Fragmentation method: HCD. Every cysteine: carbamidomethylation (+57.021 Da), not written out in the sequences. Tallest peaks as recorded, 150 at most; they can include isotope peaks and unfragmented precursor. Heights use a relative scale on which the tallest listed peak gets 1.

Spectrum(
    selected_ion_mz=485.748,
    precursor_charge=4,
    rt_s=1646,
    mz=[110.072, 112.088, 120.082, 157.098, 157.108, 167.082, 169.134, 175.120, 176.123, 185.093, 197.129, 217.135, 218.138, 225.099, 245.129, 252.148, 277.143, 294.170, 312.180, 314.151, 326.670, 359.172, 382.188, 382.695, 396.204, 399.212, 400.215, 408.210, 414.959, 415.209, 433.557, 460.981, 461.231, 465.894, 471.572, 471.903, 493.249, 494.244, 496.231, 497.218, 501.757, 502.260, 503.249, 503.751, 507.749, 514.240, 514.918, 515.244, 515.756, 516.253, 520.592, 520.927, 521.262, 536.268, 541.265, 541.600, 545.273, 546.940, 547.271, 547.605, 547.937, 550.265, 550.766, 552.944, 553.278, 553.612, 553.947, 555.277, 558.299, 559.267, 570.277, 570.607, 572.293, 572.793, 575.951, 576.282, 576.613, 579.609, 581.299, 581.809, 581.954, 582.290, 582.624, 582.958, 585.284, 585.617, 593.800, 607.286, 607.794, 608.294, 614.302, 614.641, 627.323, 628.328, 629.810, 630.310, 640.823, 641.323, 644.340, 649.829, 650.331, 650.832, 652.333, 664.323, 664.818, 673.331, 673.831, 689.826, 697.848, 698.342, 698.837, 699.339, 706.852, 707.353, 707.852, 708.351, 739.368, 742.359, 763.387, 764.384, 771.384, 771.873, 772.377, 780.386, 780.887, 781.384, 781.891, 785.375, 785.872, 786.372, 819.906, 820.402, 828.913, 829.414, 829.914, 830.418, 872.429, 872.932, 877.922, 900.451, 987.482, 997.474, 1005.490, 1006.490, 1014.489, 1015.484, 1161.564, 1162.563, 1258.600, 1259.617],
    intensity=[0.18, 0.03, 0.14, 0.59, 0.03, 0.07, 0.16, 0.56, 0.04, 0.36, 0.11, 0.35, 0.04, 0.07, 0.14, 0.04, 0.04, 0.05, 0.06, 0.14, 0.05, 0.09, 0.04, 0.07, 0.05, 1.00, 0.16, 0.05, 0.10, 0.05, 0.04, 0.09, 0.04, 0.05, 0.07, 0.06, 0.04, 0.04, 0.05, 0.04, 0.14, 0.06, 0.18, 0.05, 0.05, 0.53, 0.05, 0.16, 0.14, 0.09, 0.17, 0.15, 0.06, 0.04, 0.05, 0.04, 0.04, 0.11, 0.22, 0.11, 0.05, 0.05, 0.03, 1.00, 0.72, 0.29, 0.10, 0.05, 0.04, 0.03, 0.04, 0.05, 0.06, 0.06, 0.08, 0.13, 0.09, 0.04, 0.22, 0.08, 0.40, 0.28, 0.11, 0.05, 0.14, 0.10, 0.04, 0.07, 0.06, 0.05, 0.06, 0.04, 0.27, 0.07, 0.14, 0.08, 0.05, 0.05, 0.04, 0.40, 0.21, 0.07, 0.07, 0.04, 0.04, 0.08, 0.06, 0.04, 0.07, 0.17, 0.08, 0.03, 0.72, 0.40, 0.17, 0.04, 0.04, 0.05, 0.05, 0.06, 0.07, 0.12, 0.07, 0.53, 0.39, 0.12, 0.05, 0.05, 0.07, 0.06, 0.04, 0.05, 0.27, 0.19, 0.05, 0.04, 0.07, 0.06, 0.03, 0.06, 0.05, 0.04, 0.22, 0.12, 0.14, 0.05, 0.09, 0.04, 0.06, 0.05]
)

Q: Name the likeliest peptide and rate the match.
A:
#1 VPSPFNHRPGSHLDSHR	0.99

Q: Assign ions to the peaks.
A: 110.072 -> imm(H), 112.088 -> imm(R-17), 120.082 -> imm(F), 157.098 -> internal-PS-28, 157.108 -> y1-18, 167.082 -> internal-PS-18, 169.134 -> a2, 175.120 -> y1, 176.123 -> y1 M+1, 185.093 -> internal-PS, 197.129 -> b2, 217.135 -> internal-PF-28, 218.138 -> internal-PF-28 M+1, 225.099 -> internal-SH, 245.129 -> internal-PF, 294.170 -> y2-18, 312.180 -> y2, 359.172 -> internal-PFN, 382.188 -> y3-17, 382.695 -> y6^2+, 399.212 -> y3, 400.215 -> y3 M+1, 408.210 -> internal-NHR, 414.959 -> y14^4+, 415.209 -> y14^4+ M+1, 433.557 -> y11^3+, 460.981 -> y16^4+, 461.231 -> y16^4+ M+1, 471.572 -> y12^3+, 471.903 -> y12^3+ M+1, 494.244 -> y9-18^2+, 496.231 -> y4-18, 497.218 -> y4-17, 503.249 -> y9^2+, 503.751 -> y9^2+ M+1, 514.240 -> y4, 515.244 -> y4 M+1, 520.592 -> y13^3+, 520.927 -> y13^3+ M+1, 521.262 -> y13^3+ M+2, 552.944 -> y14^3+, 553.278 -> y14^3+ M+1, 553.612 -> y14^3+ M+2, 553.947 -> y14^3+ M+3, 555.277 -> internal-FNHR, 572.293 -> y10-18^2+, 572.793 -> y10-18^2+ M+1, 581.299 -> y10^2+, 581.954 -> y15^3+, 582.290 -> y15^3+ M+1, 582.624 -> y15^3+ M+2, 582.958 -> y15^3+ M+3, 607.286 -> internal-PGSHLD, 608.294 -> internal-PGSHLD M+1, 614.302 -> y16^3+, 614.641 -> y16^3+ M+1, 627.323 -> y5, 628.328 -> y5 M+1, 640.823 -> y11-18^2+, 641.323 -> y11-17^2+, 649.829 -> y11^2+, 650.331 -> y11^2+ M+1, 650.832 -> y11^2+ M+2, 652.333 -> internal-PFNHR, 697.848 -> y12-18^2+, 698.342 -> y12-17^2+, 698.837 -> y12-17^2+ M+1, 699.339 -> y12-17^2+ M+2, 706.852 -> y12^2+, 707.353 -> y12^2+ M+1, 707.852 -> y12^2+ M+2, 708.351 -> y12^2+ M+3, 764.384 -> y6, 771.384 -> b14^2+, 771.873 -> y13-17^2+, 772.377 -> y13-17^2+ M+1, 780.386 -> y13^2+, 780.887 -> y13^2+ M+1, 781.384 -> y13^2+ M+2, 781.891 -> y13^2+ M+3, 819.906 -> y14-18^2+, 820.402 -> y14-17^2+, 828.913 -> y14^2+, 829.414 -> y14^2+ M+1, 829.914 -> y14^2+ M+2, 830.418 -> y14^2+ M+3, 872.429 -> y15^2+, 872.932 -> y15^2+ M+1, 987.482 -> y9-18, 1005.490 -> y9, 1006.490 -> y9 M+1